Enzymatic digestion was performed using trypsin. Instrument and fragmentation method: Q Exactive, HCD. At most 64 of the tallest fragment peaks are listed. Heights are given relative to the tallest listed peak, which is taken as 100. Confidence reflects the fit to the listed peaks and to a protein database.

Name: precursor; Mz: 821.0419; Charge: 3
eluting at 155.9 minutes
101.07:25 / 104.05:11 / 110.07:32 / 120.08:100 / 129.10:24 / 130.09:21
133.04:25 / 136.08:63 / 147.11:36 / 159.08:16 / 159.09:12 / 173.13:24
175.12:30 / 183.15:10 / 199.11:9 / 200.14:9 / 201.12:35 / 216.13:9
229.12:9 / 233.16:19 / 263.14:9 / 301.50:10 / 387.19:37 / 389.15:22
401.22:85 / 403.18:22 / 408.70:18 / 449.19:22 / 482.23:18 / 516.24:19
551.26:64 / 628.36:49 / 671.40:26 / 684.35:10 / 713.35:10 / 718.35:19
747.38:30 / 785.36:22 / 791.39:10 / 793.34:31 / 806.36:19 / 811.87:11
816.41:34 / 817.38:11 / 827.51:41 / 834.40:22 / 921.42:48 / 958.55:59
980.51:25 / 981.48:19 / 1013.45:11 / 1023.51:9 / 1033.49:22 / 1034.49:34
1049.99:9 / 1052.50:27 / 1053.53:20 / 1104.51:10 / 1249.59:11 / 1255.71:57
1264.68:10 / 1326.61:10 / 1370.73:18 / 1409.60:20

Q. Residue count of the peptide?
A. 21 residues in total.

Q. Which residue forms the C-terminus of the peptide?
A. Residue: arginine (R).

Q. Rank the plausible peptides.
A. HADLNPVSFAC(+57.02)SQLQNYDPER, 99%

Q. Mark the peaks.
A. 175.12 y1 +R; 401.22 y3 +PE; 516.24 y4 +D; 793.34 y6 +NY; 921.42 y7 +Q; 1034.49 y8 +L; 1249.59 y10 +SQ; 1409.60 y11 +C(+57.02); 551.26 b5; 747.38 b7 +PV; 834.40 b8 +S; 981.48 b9 +F; 1052.50 b10 +A; 816.41 b8-H2O; 817.38 b8-NH3; 408.70 b8-H2O 2+; 482.23 b9-H2O 2+; 201.12 int. DL-CO; 229.12 int. DL; 101.07 Q immonium; 110.07 H immonium; 120.08 F immonium; 133.04 C(cam) immonium; 136.08 Y immonium

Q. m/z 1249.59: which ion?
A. m/z 1249.59 = y10; the last 10 residues (SQLQNYDPER), charge 1+.

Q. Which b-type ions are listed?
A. b5, b7, b8, b9 and b10.

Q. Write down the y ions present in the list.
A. y1, y3, y4, y6, y7, y8, y10 and y11.